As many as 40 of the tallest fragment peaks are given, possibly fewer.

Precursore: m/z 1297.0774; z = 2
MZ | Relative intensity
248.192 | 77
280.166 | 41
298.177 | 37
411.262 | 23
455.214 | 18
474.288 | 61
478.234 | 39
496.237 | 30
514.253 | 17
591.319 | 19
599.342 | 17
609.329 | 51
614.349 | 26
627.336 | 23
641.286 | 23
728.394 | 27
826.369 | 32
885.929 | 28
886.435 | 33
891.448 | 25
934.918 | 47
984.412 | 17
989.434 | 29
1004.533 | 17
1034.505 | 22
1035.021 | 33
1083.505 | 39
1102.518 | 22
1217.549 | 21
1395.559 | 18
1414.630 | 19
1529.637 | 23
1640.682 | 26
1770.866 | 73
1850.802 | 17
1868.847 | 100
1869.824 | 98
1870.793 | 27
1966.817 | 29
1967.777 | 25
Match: LSEPSLPIEDS(+79.97)QDLYNAS(+79.97)PEPK(+4.03)
Probability correct: 98%
Close rivals: none in contention
Monoisotopic mass: 2592.1223 Da
Precursor mass error: +6.9 ppm
Bond coverage: 9 of 21
Marked peaks: y16-H3PO4 1868.847 | y2 248.192 | y4 474.288 | b6-H2O 609.329 | y16-H3PO4^2 934.918 | int(PSL-H2O) 280.166 | y19-H3PO4^2 1083.505 | int(PSL) 298.177 | y7 826.369 | b5-H2O 496.237 | y8 989.434 | y16 1966.817 | y7-H3PO4 728.394 | y6-H3PO4 614.349 | y8-H3PO4 891.448 | b6 627.336 | y5 641.286 | int(SLPI) 411.262 | y9 1102.518 | y10 1217.549 | y12-H3PO4 1414.630 | int(PIED) 455.214 | a6 599.342 | b5 514.253 | y9-H3PO4 1004.533

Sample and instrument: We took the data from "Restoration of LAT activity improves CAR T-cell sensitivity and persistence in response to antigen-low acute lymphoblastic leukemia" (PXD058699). Sample from Homo sapiens. Sample details: strain: Jurkat (CD22BBz CAR clone) co-incubated with NALM6; material: cells; time: 15 min co-incubation; extract: phosphopeptides (TiO2 and Fe-NTA enrichment); fraction: high pH fraction 11. Proteins were digested with trypsin. Measured on Q Exactive HF-X (HCD).